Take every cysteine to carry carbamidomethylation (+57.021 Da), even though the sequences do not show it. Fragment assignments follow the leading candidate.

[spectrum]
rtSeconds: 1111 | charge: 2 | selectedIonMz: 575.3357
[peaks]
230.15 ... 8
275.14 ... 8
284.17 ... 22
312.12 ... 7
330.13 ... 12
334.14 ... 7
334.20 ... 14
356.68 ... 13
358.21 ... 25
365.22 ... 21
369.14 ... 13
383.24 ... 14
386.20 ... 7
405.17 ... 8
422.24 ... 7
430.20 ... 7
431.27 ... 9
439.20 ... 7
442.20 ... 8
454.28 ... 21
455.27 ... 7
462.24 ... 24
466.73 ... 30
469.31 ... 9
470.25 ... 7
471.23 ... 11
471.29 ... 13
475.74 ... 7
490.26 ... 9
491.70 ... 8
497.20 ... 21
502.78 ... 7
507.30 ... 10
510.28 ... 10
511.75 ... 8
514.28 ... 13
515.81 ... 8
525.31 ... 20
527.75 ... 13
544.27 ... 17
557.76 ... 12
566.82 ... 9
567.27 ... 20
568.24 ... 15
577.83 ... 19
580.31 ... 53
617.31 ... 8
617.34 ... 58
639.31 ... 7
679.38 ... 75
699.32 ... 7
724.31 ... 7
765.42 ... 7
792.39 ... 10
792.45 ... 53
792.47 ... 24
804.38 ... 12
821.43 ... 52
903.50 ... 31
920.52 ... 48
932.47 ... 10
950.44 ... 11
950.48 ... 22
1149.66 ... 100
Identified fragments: 365.22 y3, 580.31 y5, 679.38 y6, 792.45 y7, 920.52 y8, 230.15 b2, 358.21 b3, 471.29 b4, 903.50 y8-NH3, 515.81 y9-H2O++, 566.82 parent-NH3++, 1149.66 parent, 469.31 KQLV internal
Candidates, best first:
1. TKQLVSQFAK - very strong, 99%
PTMs: none
Chemical formula: C52H88N14O15
Theoretical neutral mass: 1148.6554 Da
Mass error: +1.3 ppm
Source protein: Large ribosomal subunit protein uL4 (rplD, Q57CQ9)
Residues: 135-144
Taxon: Brucella abortus
Observed mass: 1148.657 Da

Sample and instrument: Sample source (organism): Brucella abortus. Sample conditions: material: cell lysate; extract: Strep-tag affinity pull-down of MpcA (MagStrep XT beads). Cleaved with trypsin. Instrument = timsTOF Pro.